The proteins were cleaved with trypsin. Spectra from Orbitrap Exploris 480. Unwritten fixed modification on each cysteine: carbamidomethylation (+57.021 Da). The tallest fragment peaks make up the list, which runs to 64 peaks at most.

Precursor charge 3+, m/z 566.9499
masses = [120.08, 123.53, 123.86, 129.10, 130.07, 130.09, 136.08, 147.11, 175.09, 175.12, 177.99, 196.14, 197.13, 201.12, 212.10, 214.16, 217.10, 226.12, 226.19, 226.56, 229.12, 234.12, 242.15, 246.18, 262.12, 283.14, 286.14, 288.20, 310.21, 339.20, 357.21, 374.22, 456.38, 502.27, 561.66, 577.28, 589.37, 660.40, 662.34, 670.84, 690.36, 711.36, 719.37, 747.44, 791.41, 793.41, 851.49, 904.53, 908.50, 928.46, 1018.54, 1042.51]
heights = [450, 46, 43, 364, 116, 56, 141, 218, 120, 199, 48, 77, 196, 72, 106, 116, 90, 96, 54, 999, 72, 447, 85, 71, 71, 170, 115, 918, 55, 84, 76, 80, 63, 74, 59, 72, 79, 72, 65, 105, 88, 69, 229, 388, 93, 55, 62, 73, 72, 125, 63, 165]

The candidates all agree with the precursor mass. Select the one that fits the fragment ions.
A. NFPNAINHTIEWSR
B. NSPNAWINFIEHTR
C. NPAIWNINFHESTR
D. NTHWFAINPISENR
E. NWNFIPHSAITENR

A
Looking at matched b and y ions, we get 8 for A, 1 for B, 3 for C, 1 for D and 1 for E.

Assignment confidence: very strong, 99%
Labelled peaks:
mz,ion
120.08,F immonium
175.12,y1
234.12,a2
262.12,b2
283.14,internal PNA
577.28,y4
670.84,y11^2
690.36,y5
719.37,y12^2
791.41,y6
1042.51,y8